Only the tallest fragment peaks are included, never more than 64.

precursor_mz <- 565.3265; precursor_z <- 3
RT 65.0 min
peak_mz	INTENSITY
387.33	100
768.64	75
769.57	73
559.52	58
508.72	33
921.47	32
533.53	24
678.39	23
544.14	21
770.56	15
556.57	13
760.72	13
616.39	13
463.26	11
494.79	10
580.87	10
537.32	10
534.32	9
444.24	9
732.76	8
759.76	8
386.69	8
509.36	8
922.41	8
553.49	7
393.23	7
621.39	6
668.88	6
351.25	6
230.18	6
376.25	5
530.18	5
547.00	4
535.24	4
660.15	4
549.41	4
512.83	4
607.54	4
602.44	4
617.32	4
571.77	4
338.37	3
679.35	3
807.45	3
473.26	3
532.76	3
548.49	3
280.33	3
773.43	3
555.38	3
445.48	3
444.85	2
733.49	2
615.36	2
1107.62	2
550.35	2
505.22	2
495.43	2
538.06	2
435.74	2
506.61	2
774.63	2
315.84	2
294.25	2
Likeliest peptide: [TMT6plex]-K[TMT6plex]ADNEGSASK[TMT6plex] 99%
Modified residues: a TMT 6/10/11-plex tag on the N-terminus, a TMT 6/10/11-plex tag on K1 and a TMT 6/10/11-plex tag on K10; Bonds covered: 8 of 9; Residues whose order the peaks leave open: A2-D3
Explained peaks: 376.25 -> y1 | 387.33 -> b3++ | 444.24 -> b4++ | 463.26 -> y2 | 508.72 -> b5++ | 537.32 -> b6++ | 580.87 -> b7++ | 616.39 -> b8++ | 621.39 -> y4 | 678.39 -> y5 | 679.35 -> y5 isotope | 773.43 -> b3 | 807.45 -> y6 | 921.47 -> y7 | 922.41 -> y7 isotope | 1107.62 -> y9

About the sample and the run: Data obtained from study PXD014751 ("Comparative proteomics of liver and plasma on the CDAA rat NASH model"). Organism: Rattus norvegicus. The protease used was trypsin. The measurements used Orbitrap Fusion Lumos as the mass spectrometer and CID for fragmentation. Fragments were measured at unit resolution, so match them within 0.5 m/z.